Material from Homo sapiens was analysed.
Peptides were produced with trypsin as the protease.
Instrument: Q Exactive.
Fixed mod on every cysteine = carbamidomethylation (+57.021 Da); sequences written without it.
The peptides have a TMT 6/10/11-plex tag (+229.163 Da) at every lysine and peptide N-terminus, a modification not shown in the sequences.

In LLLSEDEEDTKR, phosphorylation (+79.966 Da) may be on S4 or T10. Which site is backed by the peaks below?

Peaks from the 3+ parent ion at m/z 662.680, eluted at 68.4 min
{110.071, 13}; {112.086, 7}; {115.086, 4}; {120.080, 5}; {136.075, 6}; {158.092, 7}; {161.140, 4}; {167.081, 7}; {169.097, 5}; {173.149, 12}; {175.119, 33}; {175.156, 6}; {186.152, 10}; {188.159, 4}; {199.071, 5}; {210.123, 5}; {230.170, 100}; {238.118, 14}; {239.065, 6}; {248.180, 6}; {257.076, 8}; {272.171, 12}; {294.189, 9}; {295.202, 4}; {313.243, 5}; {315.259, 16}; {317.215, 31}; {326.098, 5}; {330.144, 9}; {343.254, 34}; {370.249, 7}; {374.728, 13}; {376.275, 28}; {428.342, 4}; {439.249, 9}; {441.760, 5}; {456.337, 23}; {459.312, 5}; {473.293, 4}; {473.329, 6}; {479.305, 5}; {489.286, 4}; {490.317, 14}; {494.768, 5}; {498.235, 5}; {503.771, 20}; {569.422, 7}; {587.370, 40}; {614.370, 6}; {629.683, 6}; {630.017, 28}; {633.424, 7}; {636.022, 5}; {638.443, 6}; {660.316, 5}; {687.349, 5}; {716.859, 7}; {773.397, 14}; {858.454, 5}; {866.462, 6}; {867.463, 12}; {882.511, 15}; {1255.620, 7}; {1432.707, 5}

The position is S4, as in LLLS(ph)EDEEDTKR. Take y3++ at 317.215, y4++ at 374.728 and y6++ at 503.771: this evidence fits S4 and not T10.

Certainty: 0.99
Annotated peaks:
- 112.086: immonium R-NH3
- 158.092: y1-NH3
- 175.119: y1
- 230.170: intact tag
- 315.259: a1
- 317.215: y3++
- 343.254: b1
- 374.728: y4++
- 428.342: a2
- 439.249: y5++
- 456.337: b2
- 459.312: internal-TK
- 494.768: y6-H2O++
- 503.771: y6++
- 569.422: b3
- 630.017: precursor-H3PO4+++
- 633.424: y3
- 638.443: b4-H3PO4
- 660.316: y9-H3PO4++
- 716.859: y10-H3PO4++
- 773.397: y11-H3PO4++
- 882.511: b6-H3PO4
- 1255.620: b9-H3PO4
- 1432.707: y10-H3PO4